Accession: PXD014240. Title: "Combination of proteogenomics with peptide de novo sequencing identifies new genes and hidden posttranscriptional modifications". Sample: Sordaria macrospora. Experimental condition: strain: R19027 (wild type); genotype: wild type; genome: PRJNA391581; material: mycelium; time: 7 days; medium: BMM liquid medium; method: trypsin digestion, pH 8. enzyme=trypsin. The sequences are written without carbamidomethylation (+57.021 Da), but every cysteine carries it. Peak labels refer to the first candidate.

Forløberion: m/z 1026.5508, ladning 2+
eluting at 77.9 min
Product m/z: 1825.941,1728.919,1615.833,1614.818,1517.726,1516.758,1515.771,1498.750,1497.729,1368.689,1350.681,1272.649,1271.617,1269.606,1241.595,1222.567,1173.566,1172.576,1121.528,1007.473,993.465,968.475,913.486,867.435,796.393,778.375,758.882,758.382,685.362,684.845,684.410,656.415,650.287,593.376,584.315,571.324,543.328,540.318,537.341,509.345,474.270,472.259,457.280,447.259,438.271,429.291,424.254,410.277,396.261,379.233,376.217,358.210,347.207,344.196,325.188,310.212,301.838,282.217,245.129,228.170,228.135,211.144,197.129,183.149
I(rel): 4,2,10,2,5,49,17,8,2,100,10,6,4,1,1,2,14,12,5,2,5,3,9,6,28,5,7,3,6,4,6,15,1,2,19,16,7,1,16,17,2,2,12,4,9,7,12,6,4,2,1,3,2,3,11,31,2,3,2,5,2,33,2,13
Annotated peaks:
* 183.149 = int. IP-28
* 197.129 = int. PV
* 211.144 = int. IP
* 228.135 = b3
* 245.129 = int. FP
* 310.212 = int. PLV
* 325.188 = b4
* 344.196 = int. VFP
* 358.210 = y3-18
* 376.217 = y3
* 410.277 = a5
* 438.271 = b5
* 447.259 = y4
* 457.280 = int. PLVF
* 509.345 = a6
* 537.341 = b6
* 584.315 = y5
* 650.287 = int. PDHAQT
* 656.415 = a7
* 684.410 = b7
* 684.845 = y13(2+)
* 758.382 = y14(2+)
* 778.375 = y7-18
* 796.393 = y7
* 867.435 = y8
* 968.475 = y9
* 1007.473 = y10-18
* 1172.576 = y11
* 1271.617 = y12
* 1350.681 = y13-18
* 1368.689 = y13
* 1497.729 = y14-18
* 1498.750 = y14-17
* 1515.771 = y14
* 1614.818 = y15
Peptide: GGIPLVFPVFGTAPDHAQTK (0.99)
Calculated mass: 2051.0840 Da
Mass error: +1.5 ppm
Share of listed intensity explained: 68%
Backbone bonds with an ion: 13 of 19
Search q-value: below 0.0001
Protein's organism: Sordaria macrospora
Neutral mass: 2051.087 Da
Order not fixed by the main ion series: G1-I3, F10-G11, P14-D15, Q18-K20